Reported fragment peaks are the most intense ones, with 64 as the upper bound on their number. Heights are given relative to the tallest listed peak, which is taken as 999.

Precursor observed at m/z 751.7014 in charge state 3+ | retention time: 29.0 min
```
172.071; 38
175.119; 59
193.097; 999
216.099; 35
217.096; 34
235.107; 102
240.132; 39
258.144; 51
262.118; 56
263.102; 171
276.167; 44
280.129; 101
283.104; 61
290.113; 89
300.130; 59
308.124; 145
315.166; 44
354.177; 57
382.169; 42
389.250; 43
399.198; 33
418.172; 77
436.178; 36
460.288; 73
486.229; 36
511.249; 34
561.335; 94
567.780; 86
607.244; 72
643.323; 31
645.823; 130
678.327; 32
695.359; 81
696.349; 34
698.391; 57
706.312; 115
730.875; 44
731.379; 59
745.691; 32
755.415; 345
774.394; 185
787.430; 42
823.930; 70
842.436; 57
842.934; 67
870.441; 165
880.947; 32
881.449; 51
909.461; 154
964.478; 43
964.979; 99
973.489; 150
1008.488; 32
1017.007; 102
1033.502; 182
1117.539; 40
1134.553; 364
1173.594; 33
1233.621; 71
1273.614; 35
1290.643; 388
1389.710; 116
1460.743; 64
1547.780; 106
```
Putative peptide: [+57.0215]-YSQGNVSAVGVTYDGHTALTR [85%]
Calculated mass: 2252.0822 Da; Precursor mass error: +0.1 ppm; Matched intensity: 86%; Bonds covered: 20 of 20; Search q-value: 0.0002; Observed mass: 2252.082 Da
Fragment matches:
m/z 175.119: y1+
m/z 276.167: y2+
m/z 389.250: y3+
m/z 460.288: y4+
m/z 561.335: y5+
m/z 698.391: y6+
m/z 755.415: y7+
m/z 870.441: y8+
m/z 1033.502: y9+
m/z 1134.553: y10+
m/z 567.780: y10++
m/z 1233.621: y11+
m/z 1290.643: y12+
m/z 645.823: y12++
m/z 1389.710: y13+
m/z 695.359: y13++
m/z 1460.743: y14+
m/z 730.875: y14++
m/z 1547.780: y15+
m/z 774.394: y15++
m/z 823.930: y16++
m/z 880.947: y17++
m/z 909.461: y18++
m/z 973.489: y19++
m/z 1017.007: y20++
m/z 308.124: b2+
m/z 436.178: b3+
m/z 607.244: b5+
m/z 706.312: b6+
m/z 1273.614: y12-NH3+
m/z 964.478: y19-H2O++
m/z 964.979: y19-NH3++
m/z 1008.488: y20-NH3++
m/z 290.113: b2-H2O+
m/z 418.172: b3-H2O+
m/z 193.097: a1+
m/z 280.129: a2+
m/z 745.691: precursor-H2O+++
m/z 172.071: internal-GN
m/z 216.099: internal-SQ
m/z 240.132: internal-VSA-H2O
m/z 258.144: internal-VSA
m/z 300.130: internal-QGN
m/z 315.166: internal-SAVG
m/z 399.198: internal-QGNV
m/z 731.379: y14++ M+1
m/z 881.449: y17++ M+1

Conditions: Recorded for this sample: method: data-dependent acquisition. The enzyme used for digestion was trypsin. Peptide fragmentation: HCD.